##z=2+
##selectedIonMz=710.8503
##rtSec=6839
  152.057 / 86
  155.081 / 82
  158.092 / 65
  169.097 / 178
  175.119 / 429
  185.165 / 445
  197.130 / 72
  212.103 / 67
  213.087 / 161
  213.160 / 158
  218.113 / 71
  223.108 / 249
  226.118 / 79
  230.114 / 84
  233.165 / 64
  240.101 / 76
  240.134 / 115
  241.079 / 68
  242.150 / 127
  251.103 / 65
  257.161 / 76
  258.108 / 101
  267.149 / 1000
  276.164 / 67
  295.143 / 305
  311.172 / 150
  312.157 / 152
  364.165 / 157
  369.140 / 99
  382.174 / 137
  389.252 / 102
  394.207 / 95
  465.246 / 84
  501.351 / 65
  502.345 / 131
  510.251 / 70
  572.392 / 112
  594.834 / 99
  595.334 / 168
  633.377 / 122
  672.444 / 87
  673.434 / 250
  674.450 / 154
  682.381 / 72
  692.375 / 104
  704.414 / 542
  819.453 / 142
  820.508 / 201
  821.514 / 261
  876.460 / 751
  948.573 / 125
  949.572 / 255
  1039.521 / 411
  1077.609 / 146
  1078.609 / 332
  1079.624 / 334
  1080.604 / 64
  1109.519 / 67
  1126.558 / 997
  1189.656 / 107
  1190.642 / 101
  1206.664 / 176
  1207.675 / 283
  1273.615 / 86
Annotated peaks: {"y1-NH3": 158.092, "y1": 175.119, "internal SY-CO": 223.108, "internal SY": 251.103, "a2": 267.149, "y2": 276.164, "b2": 295.143, "b3-H2O": 364.165, "b3": 382.174, "y3": 389.252, "y5": 633.377, "y6": 704.414, "y7": 819.453, "y8": 876.460, "y9": 1039.521, "y10-NH3": 1109.519, "y10": 1126.558, "y11": 1273.615}
Sequence: FFSYGDAMLLTR
Assignment confidence: confident
Calculated mass: 1419.6857 Da | Precursor mass error: +0.3 ppm | Backbone bonds with an ion: 10 of 11 | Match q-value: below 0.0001 | Organism: Cupriavidus metallidurans | Observed mass: 1419.686 Da | Order not fixed by the main ion series: M8-L9

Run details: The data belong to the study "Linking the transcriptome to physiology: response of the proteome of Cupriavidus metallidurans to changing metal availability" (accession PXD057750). This one is from Cupriavidus metallidurans CH34. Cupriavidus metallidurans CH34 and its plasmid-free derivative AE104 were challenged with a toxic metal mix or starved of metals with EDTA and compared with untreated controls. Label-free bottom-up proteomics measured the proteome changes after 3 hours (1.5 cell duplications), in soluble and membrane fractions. Sample details: medium: Tris-buffered mineral salt medium with sodium gluconate. Enzyme used for proteolysis: trypsin. Instrument and fragmentation method: Orbitrap Exploris 480, HCD.